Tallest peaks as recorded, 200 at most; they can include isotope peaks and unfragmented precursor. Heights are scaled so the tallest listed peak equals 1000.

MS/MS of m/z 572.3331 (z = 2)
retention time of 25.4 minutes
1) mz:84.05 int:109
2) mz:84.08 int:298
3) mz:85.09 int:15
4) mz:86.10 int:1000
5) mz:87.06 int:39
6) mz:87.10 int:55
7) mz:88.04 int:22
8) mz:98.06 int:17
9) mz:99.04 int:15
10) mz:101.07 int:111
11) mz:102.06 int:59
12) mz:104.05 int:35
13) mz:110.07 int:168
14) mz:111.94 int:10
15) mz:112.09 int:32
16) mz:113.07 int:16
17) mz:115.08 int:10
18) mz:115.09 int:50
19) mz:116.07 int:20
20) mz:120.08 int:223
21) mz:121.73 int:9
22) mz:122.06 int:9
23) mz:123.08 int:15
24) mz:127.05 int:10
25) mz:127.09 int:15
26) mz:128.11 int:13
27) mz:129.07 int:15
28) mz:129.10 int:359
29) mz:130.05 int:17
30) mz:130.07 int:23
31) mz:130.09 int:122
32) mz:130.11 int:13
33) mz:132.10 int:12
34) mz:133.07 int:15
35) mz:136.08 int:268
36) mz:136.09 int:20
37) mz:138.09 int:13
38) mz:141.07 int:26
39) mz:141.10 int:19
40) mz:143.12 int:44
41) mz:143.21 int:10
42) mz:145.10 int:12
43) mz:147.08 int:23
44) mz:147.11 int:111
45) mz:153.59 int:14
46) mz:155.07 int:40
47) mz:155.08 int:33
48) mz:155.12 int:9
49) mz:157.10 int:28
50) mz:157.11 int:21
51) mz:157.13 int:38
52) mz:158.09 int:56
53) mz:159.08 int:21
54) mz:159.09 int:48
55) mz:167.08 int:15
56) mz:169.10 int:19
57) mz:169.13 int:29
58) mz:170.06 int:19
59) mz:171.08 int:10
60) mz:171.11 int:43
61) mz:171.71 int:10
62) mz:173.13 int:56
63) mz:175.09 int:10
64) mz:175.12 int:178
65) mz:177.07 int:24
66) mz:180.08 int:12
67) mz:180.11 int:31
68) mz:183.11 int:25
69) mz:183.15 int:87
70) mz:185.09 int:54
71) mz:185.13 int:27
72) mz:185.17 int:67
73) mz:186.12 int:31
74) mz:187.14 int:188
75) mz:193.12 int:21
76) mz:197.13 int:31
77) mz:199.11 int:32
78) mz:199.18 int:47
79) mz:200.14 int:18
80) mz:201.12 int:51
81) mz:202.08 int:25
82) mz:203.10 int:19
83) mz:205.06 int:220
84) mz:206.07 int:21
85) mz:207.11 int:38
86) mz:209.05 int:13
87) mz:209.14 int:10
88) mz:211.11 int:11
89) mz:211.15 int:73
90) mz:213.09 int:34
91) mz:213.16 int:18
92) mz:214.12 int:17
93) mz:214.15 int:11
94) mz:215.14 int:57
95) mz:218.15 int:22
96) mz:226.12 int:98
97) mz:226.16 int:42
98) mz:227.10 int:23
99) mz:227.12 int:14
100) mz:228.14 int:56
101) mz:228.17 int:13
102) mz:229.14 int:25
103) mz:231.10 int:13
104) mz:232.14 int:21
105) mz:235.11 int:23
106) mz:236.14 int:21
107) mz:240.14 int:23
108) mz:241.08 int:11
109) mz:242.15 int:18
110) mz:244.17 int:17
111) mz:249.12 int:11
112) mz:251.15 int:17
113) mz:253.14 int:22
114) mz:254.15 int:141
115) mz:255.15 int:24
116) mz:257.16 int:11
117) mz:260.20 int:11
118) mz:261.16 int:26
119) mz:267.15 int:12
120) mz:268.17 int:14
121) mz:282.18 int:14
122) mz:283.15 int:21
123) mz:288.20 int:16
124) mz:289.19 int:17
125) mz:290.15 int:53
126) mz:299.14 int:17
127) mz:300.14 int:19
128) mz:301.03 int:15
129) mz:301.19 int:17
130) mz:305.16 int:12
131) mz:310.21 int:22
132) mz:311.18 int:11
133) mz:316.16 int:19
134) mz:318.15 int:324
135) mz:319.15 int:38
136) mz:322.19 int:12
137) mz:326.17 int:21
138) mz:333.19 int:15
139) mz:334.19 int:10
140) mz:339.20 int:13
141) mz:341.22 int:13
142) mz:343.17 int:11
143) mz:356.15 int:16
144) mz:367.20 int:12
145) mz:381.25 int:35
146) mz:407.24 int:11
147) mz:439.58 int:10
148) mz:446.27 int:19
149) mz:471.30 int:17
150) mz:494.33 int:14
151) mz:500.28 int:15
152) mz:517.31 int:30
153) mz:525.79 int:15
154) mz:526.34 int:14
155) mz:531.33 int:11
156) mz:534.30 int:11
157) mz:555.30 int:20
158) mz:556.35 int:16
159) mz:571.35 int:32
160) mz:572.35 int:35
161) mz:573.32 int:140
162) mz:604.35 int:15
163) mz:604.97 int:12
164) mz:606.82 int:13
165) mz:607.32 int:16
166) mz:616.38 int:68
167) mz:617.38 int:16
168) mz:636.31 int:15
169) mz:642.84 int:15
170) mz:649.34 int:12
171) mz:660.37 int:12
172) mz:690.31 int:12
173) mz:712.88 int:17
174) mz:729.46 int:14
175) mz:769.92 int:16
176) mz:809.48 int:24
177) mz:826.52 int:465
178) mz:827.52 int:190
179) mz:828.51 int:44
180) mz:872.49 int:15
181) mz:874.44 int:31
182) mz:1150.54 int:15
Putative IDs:
1) M(+15.99)GIPIVALTGR - 0.99
Elemental formula: C50H90N14O14S | Monoisotopic mass: 1142.6482 Da | Share of listed intensity explained: 38% | Species: Nitrospira moscoviensis | Observed mass: 1142.652 Da | Residues the ladder does not order: M1-G2
What each peak is: 175.12 [y(1)], 232.14 [y(2)], 333.19 [y(3)], 446.27 [y(4)], 517.31 [y(5)], 616.38 [y(6)], 729.46 [y(7)], 826.52 [y(8)], 205.06 [b(2)], 318.15 [b(3)], 157.11 [y(1)-H2O], 158.09 [y(1)-NH3], 316.16 [y(3)-NH3], 500.28 [y(5)-NH3], 141.07 [b(2)-CH4SO], 254.15 [b(3)-CH4SO], 300.14 [b(3)-H2O], 177.07 [a(2)], 290.15 [a(3)], 268.17 [internal-GIP], 310.21 [internal-PIV], 381.25 [internal-GIPI], 86.10 [immonium L/I], 104.05 [immonium M], 112.09 [immonium R-NH3], 87.10 [immonium L/I iso1], 206.07 [b(2) iso1], 255.15 [b(3)-CH4SO iso1], 319.15 [b(3) iso1], 617.38 [y(6) iso1], 827.52 [y(8) iso1]

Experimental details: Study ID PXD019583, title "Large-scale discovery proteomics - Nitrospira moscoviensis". Organism(s): Nitrospira moscoviensis. Soluble proteins: bead/sonication lysis, TCA precipitation, urea, DTT/IAM, trypsin, high pH RP fractionation (8 fractions). Membranes: French press, ultracentrifugation, DDM solubilisation, LysC/trypsin/chymotrypsin digests, Oasis HLB. Nano-LC DDA on Q Exactive Plus, duplicate injections. Sample details: strain: M-1; genome: NZ_CP011801.1; material: cells; medium: NOB mineral salts medium with nitrite; setting: membrane bioreactor, steady state; extract: membrane protein fraction (DDM solubilised). The digest was prepared with trypsin.